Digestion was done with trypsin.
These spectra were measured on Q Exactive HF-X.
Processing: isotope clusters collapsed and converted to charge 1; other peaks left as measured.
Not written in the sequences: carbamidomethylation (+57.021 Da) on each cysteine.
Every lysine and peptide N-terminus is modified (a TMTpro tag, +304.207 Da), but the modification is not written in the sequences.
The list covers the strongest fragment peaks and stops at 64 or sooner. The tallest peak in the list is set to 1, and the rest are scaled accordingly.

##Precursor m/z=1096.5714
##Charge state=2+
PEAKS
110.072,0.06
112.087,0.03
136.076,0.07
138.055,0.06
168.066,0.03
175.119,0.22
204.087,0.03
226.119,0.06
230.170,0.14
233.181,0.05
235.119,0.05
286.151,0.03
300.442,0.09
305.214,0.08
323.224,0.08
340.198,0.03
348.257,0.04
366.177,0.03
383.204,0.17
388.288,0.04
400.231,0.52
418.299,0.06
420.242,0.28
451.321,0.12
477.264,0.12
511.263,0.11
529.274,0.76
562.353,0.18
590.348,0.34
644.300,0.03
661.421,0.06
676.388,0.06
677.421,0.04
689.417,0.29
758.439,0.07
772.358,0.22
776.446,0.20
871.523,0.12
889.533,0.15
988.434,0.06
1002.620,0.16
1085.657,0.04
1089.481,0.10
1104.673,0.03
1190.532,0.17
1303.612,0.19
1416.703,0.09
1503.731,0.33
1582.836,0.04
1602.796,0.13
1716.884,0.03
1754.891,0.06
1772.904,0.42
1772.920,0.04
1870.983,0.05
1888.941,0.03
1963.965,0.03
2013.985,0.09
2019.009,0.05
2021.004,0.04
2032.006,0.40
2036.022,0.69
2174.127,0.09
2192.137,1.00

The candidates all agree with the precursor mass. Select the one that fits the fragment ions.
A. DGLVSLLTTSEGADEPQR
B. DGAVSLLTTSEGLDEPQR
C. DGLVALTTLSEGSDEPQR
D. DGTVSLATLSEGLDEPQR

Answer: A

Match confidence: 0.99
Fragment assignments: y1 = 175.12, y3 = 400.23, y4 = 529.27, y5 = 644.30, y7 = 772.36, y9 = 988.43, y10 = 1089.48, y11 = 1190.53, y12 = 1303.61, y13 = 1416.70, y14 = 1503.73, y15 = 1602.80, y17 = 1772.90, b1 = 420.24, b2 = 477.26, b3 = 590.35, b4 = 689.42, b5 = 776.45, b6 = 889.53, b7 = 1002.62, y2-NH3 = 286.15, y3-NH3 = 383.20, y4-H2O = 511.26, y17-H2O = 1754.89, b5-H2O = 758.44, b6-H2O = 871.52, b8-H2O = 1085.66, a3 = 562.35, a4 = 661.42, precursor = 2192.14, internal PQ = 226.12, immonium R-NH3 = 112.09, cleaved tag = 305.21